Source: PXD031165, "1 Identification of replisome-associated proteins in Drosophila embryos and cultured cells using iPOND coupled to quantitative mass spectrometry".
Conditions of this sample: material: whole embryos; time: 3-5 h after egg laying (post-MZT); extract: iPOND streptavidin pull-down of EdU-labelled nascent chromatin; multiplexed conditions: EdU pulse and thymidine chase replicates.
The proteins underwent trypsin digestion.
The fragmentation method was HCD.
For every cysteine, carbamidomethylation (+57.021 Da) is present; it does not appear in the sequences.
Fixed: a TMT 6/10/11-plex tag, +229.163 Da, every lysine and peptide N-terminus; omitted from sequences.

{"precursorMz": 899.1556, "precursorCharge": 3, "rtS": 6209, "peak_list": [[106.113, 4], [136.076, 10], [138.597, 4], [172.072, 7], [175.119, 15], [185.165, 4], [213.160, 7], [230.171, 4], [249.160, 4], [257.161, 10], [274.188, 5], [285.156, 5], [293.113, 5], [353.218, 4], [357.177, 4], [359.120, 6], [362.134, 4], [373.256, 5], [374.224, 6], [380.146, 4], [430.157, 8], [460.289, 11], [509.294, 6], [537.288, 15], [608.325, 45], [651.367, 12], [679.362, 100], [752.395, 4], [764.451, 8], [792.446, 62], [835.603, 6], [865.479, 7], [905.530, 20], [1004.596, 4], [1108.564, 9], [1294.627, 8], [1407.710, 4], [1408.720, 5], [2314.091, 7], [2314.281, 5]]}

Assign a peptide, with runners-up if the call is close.
1. GSYAAILVGNLIADNELYESVVR (confidence 99%)

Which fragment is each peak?
  136.076 immonium Y
  172.072 internal-GN
  175.119 y(1)
  185.165 internal-LV-28
  213.160 internal-LV
  230.171 cleaved tag
  257.161 y(2)-17
  274.188 y(2)
  285.156 internal-GNL
  293.113 internal-YE
  357.177 internal-NEL
  359.120 internal-DNE
  362.134 internal-YES-18
  373.256 y(3)
  374.224 b(2)
  380.146 internal-YES
  430.157 internal-ADNE
  460.289 y(4)
  509.294 a(3)
  537.288 b(3)
  608.325 b(4)
  651.367 a(5)
  679.362 b(5)
  752.395 y(6)
  764.451 a(6)
  792.446 b(6)
  865.479 y(7)
  905.530 b(7)
  1004.596 b(8)
  1108.564 y(9)
  1294.627 y(11)
  1407.710 y(12)
  1408.720 y(12) iso1

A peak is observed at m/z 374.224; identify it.
Identity of m/z 374.224: b(2) - the first 2 residues (GS), charge 1+.

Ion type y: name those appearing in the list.
y1, y2, y3, y4, y6, y7, y9, y11 and y12.

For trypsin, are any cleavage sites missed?
The peptide contains none.